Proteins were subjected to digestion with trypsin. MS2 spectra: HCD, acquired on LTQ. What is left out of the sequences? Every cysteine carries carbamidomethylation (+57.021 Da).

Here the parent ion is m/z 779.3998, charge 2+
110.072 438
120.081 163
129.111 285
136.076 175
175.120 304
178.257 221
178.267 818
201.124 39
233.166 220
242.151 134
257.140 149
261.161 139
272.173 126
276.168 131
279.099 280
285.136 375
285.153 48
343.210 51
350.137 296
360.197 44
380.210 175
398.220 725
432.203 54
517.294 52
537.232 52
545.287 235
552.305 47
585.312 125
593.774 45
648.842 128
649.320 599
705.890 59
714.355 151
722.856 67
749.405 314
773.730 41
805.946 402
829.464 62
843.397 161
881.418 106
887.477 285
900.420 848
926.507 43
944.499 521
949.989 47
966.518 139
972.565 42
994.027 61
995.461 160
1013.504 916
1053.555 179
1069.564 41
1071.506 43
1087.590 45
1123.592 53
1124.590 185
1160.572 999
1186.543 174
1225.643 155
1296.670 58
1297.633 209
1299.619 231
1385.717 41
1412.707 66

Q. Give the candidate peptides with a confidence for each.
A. IFHFLGEENQAPR
Match confidence: almost certain

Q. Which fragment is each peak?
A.
m/z 175.120: y1
m/z 272.173: y2
m/z 343.210: y3
m/z 585.312: y5
m/z 714.355: y6
m/z 843.397: y7
m/z 900.420: y8
m/z 1013.504: y9
m/z 1160.572: y10
m/z 1297.633: y11
m/z 649.320: y11^2+
m/z 722.856: y12^2+
m/z 261.161: b2
m/z 398.220: b3
m/z 545.287: b4
m/z 380.210: b3-18
m/z 233.166: a2
m/z 517.294: a4
m/z 257.140: internal-FH-28
m/z 285.136: internal-FH
m/z 432.203: internal-FHF
m/z 110.072: immonium H
m/z 120.081: immonium F

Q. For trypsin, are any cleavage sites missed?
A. There are none.